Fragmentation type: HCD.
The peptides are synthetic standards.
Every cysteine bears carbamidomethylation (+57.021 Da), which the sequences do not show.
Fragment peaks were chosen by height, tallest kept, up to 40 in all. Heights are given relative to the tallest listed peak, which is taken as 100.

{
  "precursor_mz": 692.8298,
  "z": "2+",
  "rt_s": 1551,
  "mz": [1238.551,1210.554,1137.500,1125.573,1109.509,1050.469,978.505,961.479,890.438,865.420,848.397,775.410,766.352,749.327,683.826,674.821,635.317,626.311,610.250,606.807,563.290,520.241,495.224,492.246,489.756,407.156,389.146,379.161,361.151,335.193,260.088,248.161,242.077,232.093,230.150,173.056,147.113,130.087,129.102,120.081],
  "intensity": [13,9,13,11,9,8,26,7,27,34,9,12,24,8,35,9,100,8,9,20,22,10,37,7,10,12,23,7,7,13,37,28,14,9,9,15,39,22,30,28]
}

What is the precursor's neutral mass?
Applying (m/z − 1.00728) × 2 yields 1383.645 Da.

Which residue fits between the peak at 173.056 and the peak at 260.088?
The distance between the peaks is 87.032, which fits the residue mass of serine (S), 87.032.

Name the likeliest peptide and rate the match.
* DGSFLVRDCSTK - 0.99

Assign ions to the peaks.
y_11++	635.32
y_1	147.11
y_4	495.22
b_3	260.09
parent-H2O++	683.83
y_7	865.42
y_1-H2O	129.10
y_2	248.16
imm. F	120.08
b_8	890.44
y_8	978.51
y_6	766.35
b_4-H2O	389.15
y_9++	563.29
y_1-NH3	130.09
y_10++	606.81
b_2	173.06
b_3-H2O	242.08
b_10	1137.50
b_11	1238.55
y_3	335.19
b_4	407.16
b_7	775.41
y_9	1125.57
b_5	520.24
y_8++	489.76
y_5	610.25
y_7-NH3	848.40
a_3	232.09
a_10	1109.51
a_11	1210.55
y_2-H2O	230.15
y_11-H2O++	626.31
y_6-NH3	749.33
b_9	1050.47
y_8-NH3	961.48
a_4	379.16
a_5	492.25

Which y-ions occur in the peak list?
y1, y2, y3, y4, y5, y6, y7, y8, y9, y10 and y11.